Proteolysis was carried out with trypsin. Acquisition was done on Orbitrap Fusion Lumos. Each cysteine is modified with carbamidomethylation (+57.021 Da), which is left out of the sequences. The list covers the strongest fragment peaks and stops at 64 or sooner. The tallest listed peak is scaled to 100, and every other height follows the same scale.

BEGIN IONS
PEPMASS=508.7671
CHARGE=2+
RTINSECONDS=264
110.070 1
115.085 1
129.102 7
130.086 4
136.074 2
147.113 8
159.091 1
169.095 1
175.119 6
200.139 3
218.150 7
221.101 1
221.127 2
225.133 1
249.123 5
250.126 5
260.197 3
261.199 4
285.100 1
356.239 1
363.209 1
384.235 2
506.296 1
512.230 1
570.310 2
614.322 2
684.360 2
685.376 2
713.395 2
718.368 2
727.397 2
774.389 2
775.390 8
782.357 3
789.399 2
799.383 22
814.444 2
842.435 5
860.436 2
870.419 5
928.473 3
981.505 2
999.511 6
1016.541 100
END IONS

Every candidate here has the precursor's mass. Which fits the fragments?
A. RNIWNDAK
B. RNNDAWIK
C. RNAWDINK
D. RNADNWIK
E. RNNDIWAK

A fits best. Matched fragment ions of the b and y series: 7 for A, 4 for B, 3 for C, 4 for D and 5 for E.

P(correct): 99%
Identified fragments: 129.102 [y1-H2O+]; 130.086 [y1-NH3+]; 147.113 [y1+]; 159.091 [immonium W]; 200.139 [y2-H2O+]; 218.150 [y2+]; 356.239 [a3+]; 384.235 [b3+]; 570.310 [b4+]; 684.360 [b5+]; 782.357 [b6-NH3+]; 799.383 [b6+]; 870.419 [b7+]